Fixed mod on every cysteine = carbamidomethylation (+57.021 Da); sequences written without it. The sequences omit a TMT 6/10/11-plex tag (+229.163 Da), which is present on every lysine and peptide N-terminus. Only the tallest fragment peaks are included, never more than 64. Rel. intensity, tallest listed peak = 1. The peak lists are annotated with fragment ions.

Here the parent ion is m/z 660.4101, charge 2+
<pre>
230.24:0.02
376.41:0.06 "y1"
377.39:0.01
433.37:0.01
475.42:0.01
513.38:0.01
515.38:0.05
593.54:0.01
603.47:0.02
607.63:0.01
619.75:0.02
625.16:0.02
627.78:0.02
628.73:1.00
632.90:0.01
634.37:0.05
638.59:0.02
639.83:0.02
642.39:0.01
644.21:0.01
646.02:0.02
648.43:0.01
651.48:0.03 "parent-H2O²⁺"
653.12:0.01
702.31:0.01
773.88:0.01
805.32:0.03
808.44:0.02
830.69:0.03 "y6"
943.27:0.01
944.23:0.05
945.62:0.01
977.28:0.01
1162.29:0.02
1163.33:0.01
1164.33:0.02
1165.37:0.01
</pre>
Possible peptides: {"M(ox)LGAVQVK": "high"}
Modifications: oxidation on M1 | Calculated monoisotopic mass: 1318.8048 Da | Precursor error: +0.6 ppm | Matched intensity: 7% | Bond coverage: 2 of 7 | Protein match: Syntaxin-binding protein 6 (STXBP6, Q8NFX7) | Residues: 19-26 | Organism: Homo sapiens

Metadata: The sample comes from Homo sapiens. The sample: run type: fraction series; material: hiPSC-derived pancreatic endocrine cells and adult pancreatic islets (mixed in TMT pool); extract: basic pH reversed-phase peptide fraction. Proteolytic enzyme: trypsin. The mass spectrometer used was Orbitrap Fusion, with CID as the fragmentation method. Fragment m/z values are accurate only to about 0.5.